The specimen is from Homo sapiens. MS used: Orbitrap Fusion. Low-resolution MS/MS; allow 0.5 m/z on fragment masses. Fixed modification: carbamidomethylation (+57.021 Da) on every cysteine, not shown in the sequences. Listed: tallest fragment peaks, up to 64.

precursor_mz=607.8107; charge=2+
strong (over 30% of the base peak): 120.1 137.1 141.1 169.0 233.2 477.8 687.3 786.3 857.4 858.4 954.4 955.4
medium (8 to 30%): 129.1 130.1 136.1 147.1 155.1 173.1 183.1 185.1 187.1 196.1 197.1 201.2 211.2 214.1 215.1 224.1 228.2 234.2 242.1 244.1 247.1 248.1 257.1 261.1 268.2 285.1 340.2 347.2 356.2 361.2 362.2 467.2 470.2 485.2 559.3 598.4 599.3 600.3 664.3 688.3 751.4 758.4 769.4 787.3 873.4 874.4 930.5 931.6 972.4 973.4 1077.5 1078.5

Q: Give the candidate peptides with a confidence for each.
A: FLPAVSDENSK[Label:13C(6)15N(2)]
Chance of being right: 0.99

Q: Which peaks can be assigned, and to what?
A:
137.1 → y1-H2O
155.1 → y1
224.1 → y2-H2O
233.2 → a2
242.1 → y2
261.1 → b2
340.2 → b3-H2O
356.2 → y3
467.2 → y4-H2O
477.8 → y9++
485.2 → y4
600.3 → y5
687.3 → y6
688.3 → y6 isotope
786.3 → y7
787.3 → y7 isotope
857.4 → y8
858.4 → y8 isotope
954.4 → y9
955.4 → y9 isotope